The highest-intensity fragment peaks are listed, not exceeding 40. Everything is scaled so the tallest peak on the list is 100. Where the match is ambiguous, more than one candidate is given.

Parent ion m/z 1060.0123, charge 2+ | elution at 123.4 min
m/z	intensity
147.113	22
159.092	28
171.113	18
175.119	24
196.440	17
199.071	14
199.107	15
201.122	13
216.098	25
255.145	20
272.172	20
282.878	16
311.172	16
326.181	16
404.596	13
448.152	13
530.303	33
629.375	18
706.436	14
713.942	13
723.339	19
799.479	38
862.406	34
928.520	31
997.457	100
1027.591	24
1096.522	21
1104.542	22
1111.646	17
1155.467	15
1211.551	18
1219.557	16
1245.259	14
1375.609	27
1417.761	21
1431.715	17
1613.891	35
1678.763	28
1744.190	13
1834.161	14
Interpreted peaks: y1 +R 175.119, y4 +LNQ 530.303, y5 +V 629.375, y7 +GL 799.479, y8 +E 928.520, y9 +V 1027.591, b2 +LG 171.113, b4-H2O 311.172, int. GGT 216.098
Suggested sequence: LGGTIDDC[+57.0215]EMVEGLVLNQR
Match confidence: strong, 90%
Modified residues: carbamidomethylation on C8; Formula: C87H147N25O32S2; Explained intensity: 25%; Cleavages seen: 7 of 18; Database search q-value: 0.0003; From protein: T-complex protein 1 subunit delta (CCT4, A0A671TEU4); Location: 216-234; Taxon: Sparus aurata; Observed mass: 2118.010 Da; Stretches of unproven order: L1-G2, G3-M10, G13-L14, L16-Q18

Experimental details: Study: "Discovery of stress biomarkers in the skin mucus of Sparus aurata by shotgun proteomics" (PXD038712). Sample source (organism): Sparus aurata. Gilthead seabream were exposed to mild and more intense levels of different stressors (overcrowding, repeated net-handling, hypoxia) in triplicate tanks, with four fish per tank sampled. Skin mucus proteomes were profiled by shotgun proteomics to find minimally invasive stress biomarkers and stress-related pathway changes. Sample conditions: material: skin mucus; treatment: hypoxia. Enzyme used for proteolysis: trypsin. The spectra were recorded on Q Exactive.